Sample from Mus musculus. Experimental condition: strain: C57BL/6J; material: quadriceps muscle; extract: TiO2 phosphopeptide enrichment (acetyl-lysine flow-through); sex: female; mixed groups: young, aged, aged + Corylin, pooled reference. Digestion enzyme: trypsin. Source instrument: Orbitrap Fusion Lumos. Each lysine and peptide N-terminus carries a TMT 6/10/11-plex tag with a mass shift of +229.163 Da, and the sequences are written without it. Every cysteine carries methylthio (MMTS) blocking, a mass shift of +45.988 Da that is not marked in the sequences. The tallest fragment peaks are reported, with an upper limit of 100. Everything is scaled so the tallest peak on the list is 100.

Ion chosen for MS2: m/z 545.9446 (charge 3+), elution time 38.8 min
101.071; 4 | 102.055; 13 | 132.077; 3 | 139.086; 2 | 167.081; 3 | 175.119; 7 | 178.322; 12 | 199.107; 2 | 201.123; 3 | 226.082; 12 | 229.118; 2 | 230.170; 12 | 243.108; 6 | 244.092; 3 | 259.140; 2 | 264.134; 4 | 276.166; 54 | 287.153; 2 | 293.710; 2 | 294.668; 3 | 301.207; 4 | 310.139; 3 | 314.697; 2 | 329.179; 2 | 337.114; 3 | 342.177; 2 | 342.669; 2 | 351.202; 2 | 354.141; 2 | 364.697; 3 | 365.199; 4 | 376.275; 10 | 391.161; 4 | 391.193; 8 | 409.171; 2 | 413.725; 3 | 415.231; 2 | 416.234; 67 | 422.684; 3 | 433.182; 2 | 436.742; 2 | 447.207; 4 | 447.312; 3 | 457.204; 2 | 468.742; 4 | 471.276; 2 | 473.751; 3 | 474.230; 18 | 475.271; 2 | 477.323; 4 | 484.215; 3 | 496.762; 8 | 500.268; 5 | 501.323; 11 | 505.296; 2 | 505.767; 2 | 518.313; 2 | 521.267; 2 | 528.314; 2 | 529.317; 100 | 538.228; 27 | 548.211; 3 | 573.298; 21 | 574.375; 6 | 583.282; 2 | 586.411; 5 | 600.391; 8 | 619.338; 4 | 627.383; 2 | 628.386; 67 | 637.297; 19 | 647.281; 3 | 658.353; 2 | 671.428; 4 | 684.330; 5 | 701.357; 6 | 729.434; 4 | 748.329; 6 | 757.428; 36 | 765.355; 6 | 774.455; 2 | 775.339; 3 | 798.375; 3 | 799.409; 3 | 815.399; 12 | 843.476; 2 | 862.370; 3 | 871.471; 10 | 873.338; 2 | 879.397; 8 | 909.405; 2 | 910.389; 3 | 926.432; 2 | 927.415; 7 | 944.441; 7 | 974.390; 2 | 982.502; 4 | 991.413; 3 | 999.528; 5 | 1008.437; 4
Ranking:
* ADIVENQVM[+15.9949]DTR, probability 0.99
Mods: oxidation on M9; Calculated monoisotopic mass: 1634.8137 Da; Error: -1.0 ppm; Matched intensity: 75%; Cleavages seen: 11 of 11; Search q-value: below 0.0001; From protein: Glutathione S-transferase Mu 1 (Gstm1, P10649); Position in protein: 97-108; Organism: Mus musculus
Assignments:
ion	m/z
Imm-Q	101.071
Imm-E	102.055
y1	175.119
internal-DI-CO	201.123
internal-EN-H2O	226.082
internal-DI	229.118
intact tag	230.170
internal-NQ	243.108
internal-EN	244.092
y2-NH3	259.140
y2	276.166
b1	301.207
internal-NQV	342.177
y3	391.193
b2	416.234
y4-CH4SO	474.230
a3	501.323
b3	529.317
y4	538.228
y5-CH4SO	573.298
a4	600.391
b4	628.386
y5	637.297
y6-CH4SO	701.357
a5	729.434
y6-NH3	748.329
b5	757.428
y6	765.355
y7-CH4SO	815.399
a6	843.476
y7-NH3	862.370
b6	871.471
y7	879.397
y8-CH4SO	944.441
b7-NH3	982.502
y8-NH3	991.413
b7	999.528
y8	1008.437